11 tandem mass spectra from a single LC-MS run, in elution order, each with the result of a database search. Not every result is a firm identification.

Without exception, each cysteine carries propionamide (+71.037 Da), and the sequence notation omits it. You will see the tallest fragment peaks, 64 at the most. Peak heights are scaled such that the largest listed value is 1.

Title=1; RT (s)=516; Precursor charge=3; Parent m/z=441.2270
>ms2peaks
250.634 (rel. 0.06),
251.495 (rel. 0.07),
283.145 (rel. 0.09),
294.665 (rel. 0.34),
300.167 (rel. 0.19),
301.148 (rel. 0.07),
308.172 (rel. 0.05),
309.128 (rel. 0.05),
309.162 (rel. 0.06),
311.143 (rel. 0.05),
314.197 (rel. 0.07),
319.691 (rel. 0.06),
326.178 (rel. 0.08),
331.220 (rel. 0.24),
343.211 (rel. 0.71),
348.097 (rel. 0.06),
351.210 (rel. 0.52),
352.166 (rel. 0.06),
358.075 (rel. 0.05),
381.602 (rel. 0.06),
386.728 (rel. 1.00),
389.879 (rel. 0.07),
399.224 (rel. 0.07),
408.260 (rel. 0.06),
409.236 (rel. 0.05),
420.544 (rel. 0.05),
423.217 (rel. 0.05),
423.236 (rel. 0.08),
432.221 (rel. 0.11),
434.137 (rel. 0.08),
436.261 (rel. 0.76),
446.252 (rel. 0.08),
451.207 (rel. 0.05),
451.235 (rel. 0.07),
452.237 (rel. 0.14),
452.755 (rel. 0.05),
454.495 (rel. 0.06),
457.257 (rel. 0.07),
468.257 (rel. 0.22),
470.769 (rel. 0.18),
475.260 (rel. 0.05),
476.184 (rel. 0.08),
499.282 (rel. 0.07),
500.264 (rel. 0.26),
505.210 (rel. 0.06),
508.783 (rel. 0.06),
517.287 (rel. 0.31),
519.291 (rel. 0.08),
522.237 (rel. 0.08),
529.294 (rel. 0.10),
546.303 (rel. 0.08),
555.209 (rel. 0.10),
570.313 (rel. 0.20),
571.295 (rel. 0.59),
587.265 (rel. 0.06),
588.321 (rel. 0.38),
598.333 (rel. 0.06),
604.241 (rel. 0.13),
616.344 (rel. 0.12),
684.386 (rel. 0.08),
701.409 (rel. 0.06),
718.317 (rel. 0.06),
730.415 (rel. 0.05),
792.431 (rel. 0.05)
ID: no confident match

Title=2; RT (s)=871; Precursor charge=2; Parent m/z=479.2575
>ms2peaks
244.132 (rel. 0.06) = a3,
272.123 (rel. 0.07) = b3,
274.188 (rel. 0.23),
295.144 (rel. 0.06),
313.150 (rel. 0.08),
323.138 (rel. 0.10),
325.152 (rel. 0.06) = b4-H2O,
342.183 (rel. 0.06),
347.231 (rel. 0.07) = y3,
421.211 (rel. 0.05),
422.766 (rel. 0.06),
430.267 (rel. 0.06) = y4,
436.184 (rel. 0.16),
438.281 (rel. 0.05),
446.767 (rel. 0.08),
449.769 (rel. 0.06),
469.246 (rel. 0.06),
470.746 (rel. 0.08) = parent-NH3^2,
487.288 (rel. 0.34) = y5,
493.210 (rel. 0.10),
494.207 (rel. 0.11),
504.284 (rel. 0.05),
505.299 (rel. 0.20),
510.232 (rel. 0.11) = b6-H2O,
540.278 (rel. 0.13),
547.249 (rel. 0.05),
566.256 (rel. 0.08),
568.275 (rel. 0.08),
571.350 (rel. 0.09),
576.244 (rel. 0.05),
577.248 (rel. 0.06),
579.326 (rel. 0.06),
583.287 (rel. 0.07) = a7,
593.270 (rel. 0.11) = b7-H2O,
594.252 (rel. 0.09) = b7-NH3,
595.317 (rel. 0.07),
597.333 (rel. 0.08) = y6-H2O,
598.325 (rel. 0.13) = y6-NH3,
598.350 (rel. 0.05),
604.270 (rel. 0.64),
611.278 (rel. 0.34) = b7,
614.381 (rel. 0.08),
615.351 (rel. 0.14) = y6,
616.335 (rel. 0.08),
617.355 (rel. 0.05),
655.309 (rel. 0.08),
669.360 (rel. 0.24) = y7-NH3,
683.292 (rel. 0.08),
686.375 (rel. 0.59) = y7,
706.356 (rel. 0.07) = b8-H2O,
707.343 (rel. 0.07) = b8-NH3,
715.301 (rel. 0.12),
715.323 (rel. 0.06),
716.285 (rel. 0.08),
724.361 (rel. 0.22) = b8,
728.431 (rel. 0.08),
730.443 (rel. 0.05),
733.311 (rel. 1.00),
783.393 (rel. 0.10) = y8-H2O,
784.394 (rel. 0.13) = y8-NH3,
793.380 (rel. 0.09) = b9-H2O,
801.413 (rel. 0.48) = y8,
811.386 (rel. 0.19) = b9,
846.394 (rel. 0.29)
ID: GVDAQGT[Dehydrated]LSK - 75%; anything else - 25%

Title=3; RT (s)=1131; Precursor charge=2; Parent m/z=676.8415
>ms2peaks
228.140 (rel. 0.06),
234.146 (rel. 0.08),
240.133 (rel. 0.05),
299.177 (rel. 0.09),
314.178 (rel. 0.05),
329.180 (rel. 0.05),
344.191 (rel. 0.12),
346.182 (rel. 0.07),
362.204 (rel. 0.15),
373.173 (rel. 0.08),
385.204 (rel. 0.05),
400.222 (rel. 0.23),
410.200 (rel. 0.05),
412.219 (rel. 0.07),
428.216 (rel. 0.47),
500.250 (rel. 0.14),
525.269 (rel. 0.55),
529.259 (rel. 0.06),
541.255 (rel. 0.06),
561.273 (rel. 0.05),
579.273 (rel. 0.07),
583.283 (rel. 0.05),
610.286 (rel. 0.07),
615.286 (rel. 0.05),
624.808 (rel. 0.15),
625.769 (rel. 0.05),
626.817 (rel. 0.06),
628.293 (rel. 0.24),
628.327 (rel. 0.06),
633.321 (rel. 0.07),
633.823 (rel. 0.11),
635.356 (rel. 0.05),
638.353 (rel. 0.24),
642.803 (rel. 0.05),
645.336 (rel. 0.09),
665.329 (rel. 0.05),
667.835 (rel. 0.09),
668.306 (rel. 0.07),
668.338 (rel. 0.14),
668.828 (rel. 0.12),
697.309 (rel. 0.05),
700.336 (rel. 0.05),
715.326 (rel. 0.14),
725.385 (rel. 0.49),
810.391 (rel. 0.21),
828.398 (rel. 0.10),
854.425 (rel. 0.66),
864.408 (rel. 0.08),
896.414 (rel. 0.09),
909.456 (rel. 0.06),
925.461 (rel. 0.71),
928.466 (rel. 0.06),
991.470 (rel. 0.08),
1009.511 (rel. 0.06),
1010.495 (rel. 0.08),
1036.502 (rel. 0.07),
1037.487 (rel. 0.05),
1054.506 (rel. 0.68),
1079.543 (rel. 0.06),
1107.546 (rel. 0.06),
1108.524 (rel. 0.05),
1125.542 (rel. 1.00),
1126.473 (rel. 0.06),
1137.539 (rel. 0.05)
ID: no confident match

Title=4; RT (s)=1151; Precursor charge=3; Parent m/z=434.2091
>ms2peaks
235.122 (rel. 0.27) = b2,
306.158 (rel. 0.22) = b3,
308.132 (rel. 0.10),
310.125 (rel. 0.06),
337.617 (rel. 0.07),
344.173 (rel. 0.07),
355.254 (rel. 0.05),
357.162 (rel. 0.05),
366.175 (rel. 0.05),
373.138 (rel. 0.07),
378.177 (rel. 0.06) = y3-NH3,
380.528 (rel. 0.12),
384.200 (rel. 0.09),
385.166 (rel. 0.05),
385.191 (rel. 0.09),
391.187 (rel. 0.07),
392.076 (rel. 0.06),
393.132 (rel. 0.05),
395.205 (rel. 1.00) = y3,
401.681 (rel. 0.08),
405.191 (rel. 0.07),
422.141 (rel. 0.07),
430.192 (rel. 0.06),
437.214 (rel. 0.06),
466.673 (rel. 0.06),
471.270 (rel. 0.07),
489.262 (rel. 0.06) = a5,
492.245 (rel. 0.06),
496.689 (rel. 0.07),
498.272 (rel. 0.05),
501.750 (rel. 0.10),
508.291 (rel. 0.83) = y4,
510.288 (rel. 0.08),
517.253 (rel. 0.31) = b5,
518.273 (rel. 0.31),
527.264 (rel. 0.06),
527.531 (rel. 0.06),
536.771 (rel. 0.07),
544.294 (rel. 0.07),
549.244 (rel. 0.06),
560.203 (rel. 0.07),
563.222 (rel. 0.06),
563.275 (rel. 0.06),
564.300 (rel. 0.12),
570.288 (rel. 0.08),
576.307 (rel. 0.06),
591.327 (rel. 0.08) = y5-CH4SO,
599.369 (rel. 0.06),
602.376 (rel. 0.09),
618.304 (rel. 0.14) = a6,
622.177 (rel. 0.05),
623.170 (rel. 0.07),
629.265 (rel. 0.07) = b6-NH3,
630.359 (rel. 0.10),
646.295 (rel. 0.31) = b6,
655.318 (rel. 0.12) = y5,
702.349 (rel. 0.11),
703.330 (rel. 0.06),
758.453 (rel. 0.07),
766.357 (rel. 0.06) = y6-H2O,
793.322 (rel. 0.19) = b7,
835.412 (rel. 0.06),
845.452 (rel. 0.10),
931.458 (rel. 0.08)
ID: PHAPNEM[Oxidation]LYGR - 99%
Elemental formula: C56H85N17O17S
Precursor error: +1.9 ppm
Share of listed intensity explained: 50%
Bond coverage: 6 of 10
Cleavage: one end was not made by the enzyme

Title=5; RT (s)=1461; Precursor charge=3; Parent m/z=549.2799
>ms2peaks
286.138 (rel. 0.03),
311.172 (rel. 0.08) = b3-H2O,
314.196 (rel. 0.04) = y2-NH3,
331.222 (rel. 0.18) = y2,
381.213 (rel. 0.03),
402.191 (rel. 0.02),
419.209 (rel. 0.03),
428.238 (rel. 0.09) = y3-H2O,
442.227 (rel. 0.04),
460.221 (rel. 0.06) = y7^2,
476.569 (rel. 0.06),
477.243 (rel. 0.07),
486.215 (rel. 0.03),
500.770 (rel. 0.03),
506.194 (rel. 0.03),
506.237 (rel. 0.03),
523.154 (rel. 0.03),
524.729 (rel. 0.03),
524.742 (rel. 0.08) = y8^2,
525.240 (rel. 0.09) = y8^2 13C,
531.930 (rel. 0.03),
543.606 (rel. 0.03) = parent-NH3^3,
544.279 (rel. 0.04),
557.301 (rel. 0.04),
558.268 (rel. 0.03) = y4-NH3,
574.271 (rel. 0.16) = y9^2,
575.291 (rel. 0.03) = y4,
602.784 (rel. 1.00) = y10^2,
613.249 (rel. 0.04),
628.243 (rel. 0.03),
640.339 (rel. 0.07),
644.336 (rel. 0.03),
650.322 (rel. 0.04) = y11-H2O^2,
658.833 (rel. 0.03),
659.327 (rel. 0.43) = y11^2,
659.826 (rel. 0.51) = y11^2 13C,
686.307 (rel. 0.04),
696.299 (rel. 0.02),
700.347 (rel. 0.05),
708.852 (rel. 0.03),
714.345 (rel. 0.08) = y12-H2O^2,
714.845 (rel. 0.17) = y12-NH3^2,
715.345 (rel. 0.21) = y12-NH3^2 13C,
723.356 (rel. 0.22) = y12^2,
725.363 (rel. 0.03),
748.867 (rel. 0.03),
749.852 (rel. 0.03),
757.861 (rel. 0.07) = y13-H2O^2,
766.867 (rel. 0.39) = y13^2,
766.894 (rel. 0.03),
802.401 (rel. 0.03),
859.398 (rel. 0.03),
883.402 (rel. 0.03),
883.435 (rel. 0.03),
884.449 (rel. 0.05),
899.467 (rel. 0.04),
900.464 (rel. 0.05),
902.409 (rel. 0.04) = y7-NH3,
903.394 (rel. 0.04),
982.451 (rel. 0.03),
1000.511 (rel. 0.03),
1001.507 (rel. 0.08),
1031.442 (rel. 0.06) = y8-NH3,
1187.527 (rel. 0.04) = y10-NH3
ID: LSQIGVENTEEN[Deamidated]RR - 98%
Elemental formula: C66H112N22O27
Precursor error: +6.8 ppm
Share of listed intensity explained: 74%
Bond coverage: 9 of 13

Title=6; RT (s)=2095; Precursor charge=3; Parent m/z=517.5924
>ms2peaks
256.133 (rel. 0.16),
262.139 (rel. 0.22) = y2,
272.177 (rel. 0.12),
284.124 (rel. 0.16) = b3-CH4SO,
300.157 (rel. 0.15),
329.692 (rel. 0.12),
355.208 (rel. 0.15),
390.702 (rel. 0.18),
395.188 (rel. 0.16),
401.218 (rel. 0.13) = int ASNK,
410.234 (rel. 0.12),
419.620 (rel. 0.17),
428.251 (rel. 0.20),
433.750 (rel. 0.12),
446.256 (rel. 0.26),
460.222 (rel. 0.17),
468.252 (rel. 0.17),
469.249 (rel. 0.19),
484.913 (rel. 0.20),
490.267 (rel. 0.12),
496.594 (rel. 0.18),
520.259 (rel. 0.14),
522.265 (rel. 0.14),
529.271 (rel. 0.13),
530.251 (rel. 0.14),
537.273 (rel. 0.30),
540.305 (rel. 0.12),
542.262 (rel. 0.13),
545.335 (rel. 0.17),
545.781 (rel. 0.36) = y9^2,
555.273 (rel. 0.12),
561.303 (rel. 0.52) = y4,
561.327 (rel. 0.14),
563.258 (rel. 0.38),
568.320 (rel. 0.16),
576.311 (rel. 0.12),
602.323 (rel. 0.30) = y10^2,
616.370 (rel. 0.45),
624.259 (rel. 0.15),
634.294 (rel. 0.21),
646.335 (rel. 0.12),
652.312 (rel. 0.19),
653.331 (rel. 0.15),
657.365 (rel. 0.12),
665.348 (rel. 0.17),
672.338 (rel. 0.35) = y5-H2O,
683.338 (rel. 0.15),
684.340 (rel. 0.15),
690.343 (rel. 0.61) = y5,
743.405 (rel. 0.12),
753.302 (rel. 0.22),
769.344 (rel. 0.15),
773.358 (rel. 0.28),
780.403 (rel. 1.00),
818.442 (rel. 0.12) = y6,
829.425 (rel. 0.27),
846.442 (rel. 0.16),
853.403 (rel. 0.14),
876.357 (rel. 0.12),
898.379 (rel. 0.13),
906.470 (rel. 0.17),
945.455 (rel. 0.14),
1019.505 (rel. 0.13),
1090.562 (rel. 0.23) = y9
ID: M[Oxidation]AELASNKEWLDK - 99%
Elemental formula: C67H107N17O23S
Precursor error: +6.9 ppm
Share of listed intensity explained: 23%
Bond coverage: 6 of 12
Cleavage: one end was not made by the enzyme

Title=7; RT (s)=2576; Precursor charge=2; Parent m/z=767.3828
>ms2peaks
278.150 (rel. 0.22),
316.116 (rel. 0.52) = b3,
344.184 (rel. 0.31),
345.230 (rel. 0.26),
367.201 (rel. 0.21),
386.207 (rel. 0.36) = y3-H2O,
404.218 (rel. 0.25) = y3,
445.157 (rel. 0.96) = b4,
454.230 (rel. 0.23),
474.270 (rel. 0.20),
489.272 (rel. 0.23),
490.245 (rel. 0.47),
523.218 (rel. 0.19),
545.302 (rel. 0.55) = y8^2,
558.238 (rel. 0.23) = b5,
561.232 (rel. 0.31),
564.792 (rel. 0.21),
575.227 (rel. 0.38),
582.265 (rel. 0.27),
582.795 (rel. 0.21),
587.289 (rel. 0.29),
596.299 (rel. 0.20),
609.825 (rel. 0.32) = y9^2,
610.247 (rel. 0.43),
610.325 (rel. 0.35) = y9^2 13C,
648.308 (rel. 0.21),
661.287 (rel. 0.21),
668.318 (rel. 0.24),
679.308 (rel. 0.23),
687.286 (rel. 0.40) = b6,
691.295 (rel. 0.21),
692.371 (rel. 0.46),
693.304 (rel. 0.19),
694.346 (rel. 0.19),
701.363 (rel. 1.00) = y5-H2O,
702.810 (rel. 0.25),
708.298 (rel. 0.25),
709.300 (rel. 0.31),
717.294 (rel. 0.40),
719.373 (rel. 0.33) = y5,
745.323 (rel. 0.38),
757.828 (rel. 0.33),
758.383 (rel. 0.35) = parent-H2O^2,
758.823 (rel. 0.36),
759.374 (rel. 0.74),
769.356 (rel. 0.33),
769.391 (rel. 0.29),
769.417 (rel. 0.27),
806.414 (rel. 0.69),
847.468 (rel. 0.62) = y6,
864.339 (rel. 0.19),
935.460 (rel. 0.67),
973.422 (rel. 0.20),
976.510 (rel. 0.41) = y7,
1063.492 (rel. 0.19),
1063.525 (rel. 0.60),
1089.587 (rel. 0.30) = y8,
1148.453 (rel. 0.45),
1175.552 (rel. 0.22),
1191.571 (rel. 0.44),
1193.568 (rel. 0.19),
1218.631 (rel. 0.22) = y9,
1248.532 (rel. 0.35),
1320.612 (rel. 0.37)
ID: DAEELEKW[Oxidation]IQEK - 75%; anything else - 25%

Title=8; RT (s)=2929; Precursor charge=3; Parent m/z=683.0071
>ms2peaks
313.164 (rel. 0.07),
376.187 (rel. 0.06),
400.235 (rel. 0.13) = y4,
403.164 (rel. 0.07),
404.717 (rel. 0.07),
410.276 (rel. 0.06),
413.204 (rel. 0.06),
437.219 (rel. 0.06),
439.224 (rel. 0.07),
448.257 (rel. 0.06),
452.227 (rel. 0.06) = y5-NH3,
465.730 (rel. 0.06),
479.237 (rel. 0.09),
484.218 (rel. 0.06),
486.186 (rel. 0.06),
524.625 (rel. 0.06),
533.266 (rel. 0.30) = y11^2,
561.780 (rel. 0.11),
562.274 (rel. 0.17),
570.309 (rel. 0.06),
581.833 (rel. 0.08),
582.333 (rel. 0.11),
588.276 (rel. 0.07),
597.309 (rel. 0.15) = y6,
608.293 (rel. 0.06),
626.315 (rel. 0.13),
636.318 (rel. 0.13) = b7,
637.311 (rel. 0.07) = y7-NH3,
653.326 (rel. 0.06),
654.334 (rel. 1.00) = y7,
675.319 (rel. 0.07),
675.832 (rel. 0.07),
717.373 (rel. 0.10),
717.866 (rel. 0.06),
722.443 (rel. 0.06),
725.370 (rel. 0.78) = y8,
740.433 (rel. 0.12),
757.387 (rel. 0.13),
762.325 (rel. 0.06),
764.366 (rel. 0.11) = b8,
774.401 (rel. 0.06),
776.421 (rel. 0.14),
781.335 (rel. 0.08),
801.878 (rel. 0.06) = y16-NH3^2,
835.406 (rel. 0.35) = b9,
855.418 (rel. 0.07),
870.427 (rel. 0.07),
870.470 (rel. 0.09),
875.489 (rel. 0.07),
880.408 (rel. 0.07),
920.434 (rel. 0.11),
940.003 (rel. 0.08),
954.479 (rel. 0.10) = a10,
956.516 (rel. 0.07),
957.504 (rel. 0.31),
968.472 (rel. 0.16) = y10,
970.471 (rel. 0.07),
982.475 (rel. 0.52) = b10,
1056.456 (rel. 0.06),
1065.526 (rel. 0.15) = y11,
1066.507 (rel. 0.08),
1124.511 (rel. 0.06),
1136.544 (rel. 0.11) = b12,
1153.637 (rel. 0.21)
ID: GAVEAAHQAFPGWAGQS[Dehydrated]PGAR - 90%
Elemental formula: C91H131N29O26
Precursor error: +8.5 ppm
Share of listed intensity explained: 50%
Bond coverage: 10 of 20

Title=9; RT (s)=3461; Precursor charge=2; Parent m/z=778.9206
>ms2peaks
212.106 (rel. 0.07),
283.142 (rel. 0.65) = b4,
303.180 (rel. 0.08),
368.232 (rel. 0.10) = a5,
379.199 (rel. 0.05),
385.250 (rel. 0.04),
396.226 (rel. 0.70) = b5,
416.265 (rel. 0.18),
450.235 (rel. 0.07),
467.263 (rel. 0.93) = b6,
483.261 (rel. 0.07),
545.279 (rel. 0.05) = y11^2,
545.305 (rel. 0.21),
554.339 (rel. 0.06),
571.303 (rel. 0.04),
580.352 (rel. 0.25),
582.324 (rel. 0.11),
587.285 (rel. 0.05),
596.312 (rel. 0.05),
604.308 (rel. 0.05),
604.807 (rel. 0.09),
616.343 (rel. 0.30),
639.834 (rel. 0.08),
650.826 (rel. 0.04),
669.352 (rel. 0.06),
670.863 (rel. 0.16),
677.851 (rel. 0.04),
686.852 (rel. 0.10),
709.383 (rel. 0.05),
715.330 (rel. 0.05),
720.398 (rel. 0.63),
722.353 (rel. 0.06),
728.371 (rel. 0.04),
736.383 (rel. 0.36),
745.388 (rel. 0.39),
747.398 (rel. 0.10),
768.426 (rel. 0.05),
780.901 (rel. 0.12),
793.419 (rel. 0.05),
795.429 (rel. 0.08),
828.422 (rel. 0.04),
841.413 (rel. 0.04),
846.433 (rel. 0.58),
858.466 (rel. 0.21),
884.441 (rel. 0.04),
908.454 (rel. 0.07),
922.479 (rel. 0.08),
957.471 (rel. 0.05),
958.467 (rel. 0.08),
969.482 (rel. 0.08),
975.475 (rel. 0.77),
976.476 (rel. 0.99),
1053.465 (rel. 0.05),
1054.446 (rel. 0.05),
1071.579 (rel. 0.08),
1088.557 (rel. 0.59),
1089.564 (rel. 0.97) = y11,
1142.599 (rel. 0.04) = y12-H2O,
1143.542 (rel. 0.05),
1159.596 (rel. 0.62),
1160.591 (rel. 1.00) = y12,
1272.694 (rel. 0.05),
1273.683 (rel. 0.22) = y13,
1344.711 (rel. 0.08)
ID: GAPGLAGKNGTDGQKGK with an M+1 precursor - 35%; anything else - 65%

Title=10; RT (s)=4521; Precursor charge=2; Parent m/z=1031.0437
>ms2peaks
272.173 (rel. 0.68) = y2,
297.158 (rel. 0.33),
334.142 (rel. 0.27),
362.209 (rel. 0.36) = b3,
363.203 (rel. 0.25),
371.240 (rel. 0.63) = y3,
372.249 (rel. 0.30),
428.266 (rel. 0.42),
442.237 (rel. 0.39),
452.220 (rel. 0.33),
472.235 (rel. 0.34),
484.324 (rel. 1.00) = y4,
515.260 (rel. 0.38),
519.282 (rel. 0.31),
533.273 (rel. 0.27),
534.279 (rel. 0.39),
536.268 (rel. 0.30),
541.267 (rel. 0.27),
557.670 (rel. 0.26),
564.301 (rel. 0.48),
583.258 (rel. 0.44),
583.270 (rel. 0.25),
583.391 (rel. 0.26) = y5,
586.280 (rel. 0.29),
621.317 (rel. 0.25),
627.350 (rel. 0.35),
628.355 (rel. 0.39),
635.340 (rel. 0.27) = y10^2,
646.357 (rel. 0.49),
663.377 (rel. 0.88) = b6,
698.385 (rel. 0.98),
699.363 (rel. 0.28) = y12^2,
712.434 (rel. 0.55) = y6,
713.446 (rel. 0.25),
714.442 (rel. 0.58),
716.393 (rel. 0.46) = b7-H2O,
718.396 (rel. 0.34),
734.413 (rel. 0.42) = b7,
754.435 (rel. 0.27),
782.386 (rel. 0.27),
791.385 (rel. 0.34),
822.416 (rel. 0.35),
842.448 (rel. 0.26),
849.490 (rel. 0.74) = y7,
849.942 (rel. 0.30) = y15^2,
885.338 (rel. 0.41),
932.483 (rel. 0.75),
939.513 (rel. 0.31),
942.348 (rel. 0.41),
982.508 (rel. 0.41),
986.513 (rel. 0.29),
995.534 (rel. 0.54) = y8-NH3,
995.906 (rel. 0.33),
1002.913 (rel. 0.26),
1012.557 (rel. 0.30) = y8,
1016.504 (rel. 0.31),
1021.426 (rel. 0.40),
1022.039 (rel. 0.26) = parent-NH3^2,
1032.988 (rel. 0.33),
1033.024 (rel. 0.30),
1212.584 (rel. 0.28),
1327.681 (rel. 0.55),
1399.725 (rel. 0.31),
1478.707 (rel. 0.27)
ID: VVYSTLAGEQYHEVLVPR with an M+1 precursor - 60%; VVYSTLAGEQ[Deamidated]YHEVLVPR - 30%; anything else - 10%
Either deamidation, or the instrument picked a heavier isotope.

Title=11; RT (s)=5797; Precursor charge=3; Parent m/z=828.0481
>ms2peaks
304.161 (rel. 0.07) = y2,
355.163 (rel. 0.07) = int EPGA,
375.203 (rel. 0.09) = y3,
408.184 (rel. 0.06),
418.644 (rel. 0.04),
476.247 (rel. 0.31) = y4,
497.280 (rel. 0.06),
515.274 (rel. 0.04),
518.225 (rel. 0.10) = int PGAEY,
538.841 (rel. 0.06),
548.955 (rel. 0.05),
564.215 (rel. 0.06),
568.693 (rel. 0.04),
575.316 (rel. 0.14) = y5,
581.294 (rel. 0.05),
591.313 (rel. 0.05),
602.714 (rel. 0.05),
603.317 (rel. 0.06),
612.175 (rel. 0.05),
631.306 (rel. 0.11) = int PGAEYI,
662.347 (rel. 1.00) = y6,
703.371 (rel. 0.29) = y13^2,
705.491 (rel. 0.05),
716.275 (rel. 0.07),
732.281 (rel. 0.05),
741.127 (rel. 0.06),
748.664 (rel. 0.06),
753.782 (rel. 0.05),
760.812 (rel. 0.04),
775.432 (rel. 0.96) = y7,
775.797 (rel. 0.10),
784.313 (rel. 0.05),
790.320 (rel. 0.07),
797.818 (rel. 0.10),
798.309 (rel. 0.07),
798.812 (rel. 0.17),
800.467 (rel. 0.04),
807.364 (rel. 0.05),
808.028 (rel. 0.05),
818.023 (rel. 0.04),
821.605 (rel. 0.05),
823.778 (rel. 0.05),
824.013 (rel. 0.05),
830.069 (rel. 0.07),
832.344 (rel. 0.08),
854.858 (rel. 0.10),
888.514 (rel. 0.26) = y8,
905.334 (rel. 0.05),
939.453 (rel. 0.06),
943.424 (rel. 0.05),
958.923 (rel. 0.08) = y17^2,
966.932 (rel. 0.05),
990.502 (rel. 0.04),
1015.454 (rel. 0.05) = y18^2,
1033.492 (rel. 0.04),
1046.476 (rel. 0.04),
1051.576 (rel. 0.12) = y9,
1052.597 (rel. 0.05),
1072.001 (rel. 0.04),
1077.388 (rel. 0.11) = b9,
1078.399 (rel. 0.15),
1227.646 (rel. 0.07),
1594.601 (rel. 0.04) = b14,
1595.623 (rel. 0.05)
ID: TSYTLTDLEPGAEYIISVTAER plus an iron(III) ion in place of three protons (+52.911 Da), site not determined - 90%

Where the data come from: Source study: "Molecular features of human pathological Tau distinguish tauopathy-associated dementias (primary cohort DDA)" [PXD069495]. The sample was obtained from Homo sapiens. The sample: material: cerebral cortex; clinical group: Alzheimer disease; extract: sarkosyl-insoluble fraction. The proteins underwent trypsin digestion. Acquisition was done on timsTOF Pro.